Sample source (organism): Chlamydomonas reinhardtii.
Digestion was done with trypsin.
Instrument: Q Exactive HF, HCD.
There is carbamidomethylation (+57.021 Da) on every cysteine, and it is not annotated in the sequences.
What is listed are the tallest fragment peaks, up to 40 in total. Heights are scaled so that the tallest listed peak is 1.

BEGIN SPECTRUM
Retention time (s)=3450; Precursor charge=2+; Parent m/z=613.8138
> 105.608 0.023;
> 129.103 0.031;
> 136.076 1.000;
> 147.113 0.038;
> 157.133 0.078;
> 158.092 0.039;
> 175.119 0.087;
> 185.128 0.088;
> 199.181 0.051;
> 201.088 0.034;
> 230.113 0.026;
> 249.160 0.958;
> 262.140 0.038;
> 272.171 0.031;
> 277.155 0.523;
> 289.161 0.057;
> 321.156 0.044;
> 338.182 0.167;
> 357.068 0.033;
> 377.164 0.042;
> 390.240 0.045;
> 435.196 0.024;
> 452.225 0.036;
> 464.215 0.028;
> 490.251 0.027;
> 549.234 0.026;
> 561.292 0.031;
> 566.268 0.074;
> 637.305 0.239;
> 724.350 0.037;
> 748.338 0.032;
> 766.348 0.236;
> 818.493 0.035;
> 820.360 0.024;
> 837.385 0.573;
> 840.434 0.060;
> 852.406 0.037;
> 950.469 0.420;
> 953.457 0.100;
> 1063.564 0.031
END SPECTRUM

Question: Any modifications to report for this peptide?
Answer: None to report.

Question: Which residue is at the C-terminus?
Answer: R, that is, arginine.

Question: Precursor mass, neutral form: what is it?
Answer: 1225.613 Da, obtained as 2 × (m/z − 1.00728).

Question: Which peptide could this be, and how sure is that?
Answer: YLIAEANYGGR [99%]

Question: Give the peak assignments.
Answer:
175.119 → y1
289.161 → y3
452.225 → y4
566.268 → y5
637.305 → y6
766.348 → y7
837.385 → y8
950.469 → y9
277.155 → b2
390.240 → b3
158.092 → y1-NH3
435.196 → y4-NH3
748.338 → y7-H2O
820.360 → y8-NH3
249.160 → a2
157.133 → int IA-CO
185.128 → int IA
201.088 → int AE
136.076 → Imm-Y